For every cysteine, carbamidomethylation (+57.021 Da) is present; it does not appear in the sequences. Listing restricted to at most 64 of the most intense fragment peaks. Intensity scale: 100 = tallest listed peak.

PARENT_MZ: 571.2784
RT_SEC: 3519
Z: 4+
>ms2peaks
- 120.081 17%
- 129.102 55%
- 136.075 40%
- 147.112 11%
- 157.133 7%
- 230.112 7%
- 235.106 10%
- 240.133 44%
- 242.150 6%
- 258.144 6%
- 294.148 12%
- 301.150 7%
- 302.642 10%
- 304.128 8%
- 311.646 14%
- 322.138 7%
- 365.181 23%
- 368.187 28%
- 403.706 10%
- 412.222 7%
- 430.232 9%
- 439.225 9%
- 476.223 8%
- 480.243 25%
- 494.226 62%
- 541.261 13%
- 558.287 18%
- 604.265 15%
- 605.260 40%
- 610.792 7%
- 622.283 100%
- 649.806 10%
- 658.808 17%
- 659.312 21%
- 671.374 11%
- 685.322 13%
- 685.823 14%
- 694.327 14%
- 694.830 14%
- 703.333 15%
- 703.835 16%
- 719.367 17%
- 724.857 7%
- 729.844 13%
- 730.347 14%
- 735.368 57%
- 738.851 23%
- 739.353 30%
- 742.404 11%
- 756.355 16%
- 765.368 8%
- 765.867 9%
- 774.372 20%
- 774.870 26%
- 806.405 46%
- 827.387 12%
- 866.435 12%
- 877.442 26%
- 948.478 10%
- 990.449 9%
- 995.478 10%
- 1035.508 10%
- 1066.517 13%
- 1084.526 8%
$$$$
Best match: EKPGPLDFEAYSAAALQEAM(+15.99)K - confident, 99%
Precursor mass error: -4.0 ppm
Matched intensity: 88%
Bond coverage: 13 of 20
From protein: F-BAR domain only protein 1 (FCHO1, O14526)
Residues: 261-281
Assignments: 622.283: y5 | 494.226: y4 | 735.368: y6 | 129.102: y1-H2O | 806.405: y7 | 240.133: b2-H2O | 605.260: y5-NH3 | 136.075: Y immonium | 739.353: b14++ isotope | 368.187: y6++ | 774.870: b15++ isotope | 877.442: y8 | 480.243: int(PGPLD) | 365.181: y3 | 738.851: b14++ | 659.312: b12-H2O++ isotope | 774.372: b15++ | 558.287: y5-CH4SO | 658.808: b12-H2O++ | 120.081: F immonium | 719.367: b7-H2O | 703.835: b13++ isotope | 703.333: b13++ | 730.347: b14-H2O++ isotope | 694.830: b13-H2O++ isotope | 694.327: b13-H2O++ | 311.646: y5++ | 1066.517: b10-H2O | 729.844: b14-H2O++ | 866.435: b8-H2O | 294.148: y2 | 742.404: y7-CH4SO | 671.374: y6-CH4SO | 147.112: y1 | 1035.508: y10 | 403.706: y7++ | 235.106: int(AY) | 995.478: b9-H2O | 302.642: y5-H2O++ | 948.478: y9 | 765.867: b15-H2O++ isotope | 439.225: y8++ | 1084.526: b10 | 304.128: int(AYS-H2O) | 765.368: b15-H2O++ | 230.112: int(SAA) | 301.150: int(SAAA) | 412.222: b4 | 322.138: int(AYS) | 258.144: b2 | 242.150: int(LQ)

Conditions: This sample is of Homo sapiens origin. The proteins were cleaved with trypsin. Ions fragmented via HCD.